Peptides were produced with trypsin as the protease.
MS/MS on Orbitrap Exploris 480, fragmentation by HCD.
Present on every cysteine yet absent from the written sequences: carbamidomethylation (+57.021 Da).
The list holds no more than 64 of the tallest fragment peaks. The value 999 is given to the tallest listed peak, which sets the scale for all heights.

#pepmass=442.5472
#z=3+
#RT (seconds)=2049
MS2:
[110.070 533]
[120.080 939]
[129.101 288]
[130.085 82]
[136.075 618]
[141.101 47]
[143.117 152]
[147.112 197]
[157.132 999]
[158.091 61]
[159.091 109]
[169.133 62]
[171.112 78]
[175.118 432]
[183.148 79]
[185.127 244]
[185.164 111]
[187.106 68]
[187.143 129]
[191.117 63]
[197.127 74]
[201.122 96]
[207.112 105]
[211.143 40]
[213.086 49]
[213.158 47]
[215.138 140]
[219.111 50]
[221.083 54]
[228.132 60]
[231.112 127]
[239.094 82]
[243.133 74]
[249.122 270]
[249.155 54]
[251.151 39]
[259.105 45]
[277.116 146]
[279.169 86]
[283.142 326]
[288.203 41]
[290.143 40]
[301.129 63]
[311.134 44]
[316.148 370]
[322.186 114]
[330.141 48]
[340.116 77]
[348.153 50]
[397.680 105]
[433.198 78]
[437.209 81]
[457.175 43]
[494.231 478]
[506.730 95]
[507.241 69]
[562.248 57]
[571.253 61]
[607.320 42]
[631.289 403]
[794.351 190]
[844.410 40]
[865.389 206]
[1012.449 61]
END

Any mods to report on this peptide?
No, there is none to report.

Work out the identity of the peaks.
y1 (175.12), y2 (290.14), y3 (437.21), y3(2+) (219.11), y4 (494.23), y5 (631.29), y5(2+) (316.15), y6 (794.35), y6(2+) (397.68), y7 (865.39), y7(2+) (433.20), y8 (1012.45), y8(2+) (506.73), y9(2+) (571.25), b2 (185.13), y1-NH3 (158.09), y9-H2O(2+) (562.25), a2 (157.13), internal LE-CO (215.14), internal LE (243.13), internal EF-CO (249.12), internal EF-H2O (259.11), internal EF (277.12), internal YH (301.13), internal EFA-H2O (330.14), internal EFA (348.15), immonium H (110.07), immonium F (120.08), immonium Y (136.08)

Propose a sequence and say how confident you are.
ALEFAYHGFDR, probability 99%

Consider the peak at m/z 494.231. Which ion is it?
That's y4 at m/z 494.231, in other words the last 4 residues (GFDR), charge 1+.

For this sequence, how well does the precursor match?
The theoretical m/z is 442.5473, which gives an error of -0.2 ppm.

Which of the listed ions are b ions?
b2.

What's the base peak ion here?
m/z 157.132 is labelled a2, which refers to the first 2 residues (AL), charge 1+, minus CO.